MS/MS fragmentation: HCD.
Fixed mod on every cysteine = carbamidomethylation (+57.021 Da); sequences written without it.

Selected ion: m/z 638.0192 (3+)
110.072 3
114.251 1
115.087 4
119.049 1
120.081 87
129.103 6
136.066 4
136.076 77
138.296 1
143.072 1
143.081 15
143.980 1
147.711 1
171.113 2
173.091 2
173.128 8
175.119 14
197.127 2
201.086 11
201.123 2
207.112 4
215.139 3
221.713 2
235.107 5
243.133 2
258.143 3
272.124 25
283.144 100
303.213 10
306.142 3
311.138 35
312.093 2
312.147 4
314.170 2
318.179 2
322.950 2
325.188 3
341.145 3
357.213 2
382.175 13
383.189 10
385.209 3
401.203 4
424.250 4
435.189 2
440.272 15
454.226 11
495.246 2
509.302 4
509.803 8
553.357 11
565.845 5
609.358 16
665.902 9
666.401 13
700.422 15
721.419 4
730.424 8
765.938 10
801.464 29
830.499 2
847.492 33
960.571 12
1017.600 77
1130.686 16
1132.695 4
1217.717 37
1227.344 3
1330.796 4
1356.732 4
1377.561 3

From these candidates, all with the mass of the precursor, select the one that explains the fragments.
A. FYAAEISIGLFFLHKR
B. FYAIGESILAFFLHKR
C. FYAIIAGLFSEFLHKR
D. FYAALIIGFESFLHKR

FYAAEISIGLFFLHKR, candidate A. Matched b and y ions per candidate: 21 for A, 11 for B, 9 for C and 10 for D.

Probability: 0.99
Interpreted peaks: 175.119 y1; 303.213 y2; 440.272 y3; 553.357 y4; 700.422 y5; 847.492 y6; 424.250 y6++; 960.571 y7; 1017.600 y8; 509.302 y8++; 1130.686 y9; 565.845 y9++; 1217.717 y10; 609.358 y10++; 1330.796 y11; 665.902 y11++; 730.424 y12++; 765.938 y13++; 801.464 y14++; 311.138 b2; 382.175 b3; 721.419 y12-H2O++; 283.144 a2; 115.087 internal AA-CO; 143.081 internal AA; 171.113 internal IG; 173.091 internal AE-CO; 173.128 internal IS-CO; 201.086 internal AE; 201.123 internal IS; 207.112 internal YA-CO; 215.139 internal EI-CO; 235.107 internal YA; 243.133 internal EI; 258.143 internal SIG; 272.124 internal AAE; 306.142 internal YAA; 314.170 internal AEI; 318.179 internal GLF; 385.209 internal AAEI; 401.203 internal AEIS; 435.189 internal YAAE; 110.072 imm. H; 120.081 imm. F; 136.076 imm. Y; 666.401 y11++ 13C